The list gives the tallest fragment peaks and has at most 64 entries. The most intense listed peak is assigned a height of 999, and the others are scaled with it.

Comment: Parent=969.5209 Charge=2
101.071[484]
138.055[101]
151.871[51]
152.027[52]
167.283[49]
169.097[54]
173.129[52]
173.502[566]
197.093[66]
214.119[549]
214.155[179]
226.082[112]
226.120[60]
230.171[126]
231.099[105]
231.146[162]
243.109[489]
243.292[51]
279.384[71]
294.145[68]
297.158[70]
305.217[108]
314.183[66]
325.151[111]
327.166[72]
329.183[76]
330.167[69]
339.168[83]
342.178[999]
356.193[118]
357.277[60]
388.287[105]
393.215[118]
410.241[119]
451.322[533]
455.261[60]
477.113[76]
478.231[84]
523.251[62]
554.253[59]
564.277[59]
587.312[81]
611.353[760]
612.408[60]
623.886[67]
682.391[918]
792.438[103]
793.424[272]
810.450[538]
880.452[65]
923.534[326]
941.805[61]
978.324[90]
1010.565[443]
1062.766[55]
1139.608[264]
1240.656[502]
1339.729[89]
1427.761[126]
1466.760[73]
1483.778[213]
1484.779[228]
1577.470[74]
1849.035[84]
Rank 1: VNQIGSVTESLQAC[+57.0215]K[+304.2071], probability 50%; VNQIGSVTESIQAC[+57.0215]K[+304.2071], probability 50%
Interpreted peaks (first sequence):
| m/z | ion |
|---|---|
| 101.071 | imm Q |
| 197.093 | b2-NH3 |
| 214.119 | b2 |
| 231.099 | int. TE |
| 243.109 | int. NQ |
| 305.217 | cleaved tag |
| 314.183 | a3 |
| 325.151 | b3-NH3 |
| 329.183 | int. SLQ |
| 330.167 | int. VTE |
| 342.178 | b3 |
| 356.193 | int. NQI |
| 451.322 | y1 |
| 455.261 | b4 |
| 611.353 | y2 |
| 682.391 | y3 |
| 792.438 | y4-H2O |
| 793.424 | y4-NH3 |
| 810.450 | y4 |
| 923.534 | y5 |
| 1010.565 | y6 |
| 1139.608 | y7 |
| 1240.656 | y8 |
| 1339.729 | y9 |
| 1466.760 | y11-NH3 |
| 1483.778 | y11 |
| 1484.779 | y11 iso1 |

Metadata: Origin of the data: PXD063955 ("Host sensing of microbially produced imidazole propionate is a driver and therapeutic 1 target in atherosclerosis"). The biological material was derived from Mus musculus. Digestion of the proteins employed trypsin. These are HCD spectra acquired on Orbitrap Fusion.